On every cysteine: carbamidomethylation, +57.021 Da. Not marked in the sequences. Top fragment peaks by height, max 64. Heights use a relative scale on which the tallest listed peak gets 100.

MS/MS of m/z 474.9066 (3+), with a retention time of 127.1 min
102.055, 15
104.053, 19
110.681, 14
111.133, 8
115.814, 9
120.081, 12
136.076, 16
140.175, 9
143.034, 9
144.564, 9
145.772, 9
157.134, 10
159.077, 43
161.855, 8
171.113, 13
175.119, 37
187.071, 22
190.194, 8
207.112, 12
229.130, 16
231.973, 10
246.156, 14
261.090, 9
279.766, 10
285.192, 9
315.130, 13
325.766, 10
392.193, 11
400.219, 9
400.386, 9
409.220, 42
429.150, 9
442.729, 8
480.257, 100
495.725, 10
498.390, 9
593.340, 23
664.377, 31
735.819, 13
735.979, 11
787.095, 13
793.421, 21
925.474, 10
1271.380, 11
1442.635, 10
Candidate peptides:
- DAAGIAMEAIAYAR - very strong
Modified residues: none
Molecular formula: C61H99N17O20S
Intensity explained: 61%
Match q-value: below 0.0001
Protein match: SRP receptor subunit alpha (srpra, A0A8C4EMB8)
Order taken from the database: D1-A2, A3-G4, I5-M7
Peak identities: 175.119 [y1], 246.156 [y2], 409.220 [y3], 480.257 [y4], 593.340 [y5], 664.377 [y6], 793.421 [y7], 187.071 [b2], 315.130 [b4], 229.130 [y2-NH3], 392.193 [y3-NH3], 159.077 [a2], 171.113 [internal GI], 261.090 [internal ME], 102.055 [E immonium], 104.053 [M immonium], 136.076 [Y immonium]

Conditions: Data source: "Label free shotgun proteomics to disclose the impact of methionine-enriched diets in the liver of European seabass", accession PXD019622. This sample is of Dicentrarchus labrax origin. Sample conditions: material: liver; time: 85 days of feeding. Protein cleavage by trypsin. Acquired on Q Exactive.